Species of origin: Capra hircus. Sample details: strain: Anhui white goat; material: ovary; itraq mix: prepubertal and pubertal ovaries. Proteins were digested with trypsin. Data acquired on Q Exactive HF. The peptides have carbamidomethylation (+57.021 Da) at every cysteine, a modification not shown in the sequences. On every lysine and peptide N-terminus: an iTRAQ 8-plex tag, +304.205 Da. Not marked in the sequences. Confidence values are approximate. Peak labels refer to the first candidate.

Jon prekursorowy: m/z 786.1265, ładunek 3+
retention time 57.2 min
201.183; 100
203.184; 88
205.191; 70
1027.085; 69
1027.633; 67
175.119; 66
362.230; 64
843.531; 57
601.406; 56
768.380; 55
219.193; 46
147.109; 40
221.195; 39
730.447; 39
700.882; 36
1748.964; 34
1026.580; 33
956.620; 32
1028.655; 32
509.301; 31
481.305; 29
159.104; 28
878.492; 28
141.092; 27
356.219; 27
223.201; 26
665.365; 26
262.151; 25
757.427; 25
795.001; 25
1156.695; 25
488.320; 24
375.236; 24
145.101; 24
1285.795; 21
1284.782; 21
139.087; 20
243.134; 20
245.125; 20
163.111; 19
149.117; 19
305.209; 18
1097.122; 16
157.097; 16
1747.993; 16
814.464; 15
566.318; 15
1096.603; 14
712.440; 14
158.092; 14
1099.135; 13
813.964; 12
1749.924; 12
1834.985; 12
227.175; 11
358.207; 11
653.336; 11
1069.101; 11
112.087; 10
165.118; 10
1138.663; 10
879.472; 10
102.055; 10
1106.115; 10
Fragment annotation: 175.119 y_1 +R; 262.151 y_2 +S; 375.236 y_3 +I; 488.320 y_4 +I; 601.406 y_5 +L; 730.447 y_6 +E; 843.531 y_7 +L; 956.620 y_8 +I; 1156.695 y_10 +EA; 795.001 y_11²⁺ +K; 362.230 b_1 +G; 509.301 b_2 +F; 566.318 b_3 +G; 768.380 b_5 +SD; 665.365 b_7²⁺ +KE; 700.882 b_8²⁺ +A; 757.427 b_9²⁺ +I; 813.964 b_10²⁺ +L; 878.492 b_11²⁺ +E; 158.092 y_1-NH3; 245.125 y_2-NH3; 358.207 y_3-NH3; 712.440 y_6-H2O; 481.305 a_2; 227.175 IL internal; 243.134 LE internal; 356.219 ILE internal; 102.055 imm E; 112.087 imm R-NH3; 814.464 b_10²⁺ 13C
Call: GFGSDKEAILELIISR (confident)
Modifications: only the fixed ones
Molecular formula: C92[13C]14H178N26[15N]2O31
Matched intensity: 46%
Cleavages seen: 14 of 15
Measured neutral mass: 2355.358 Da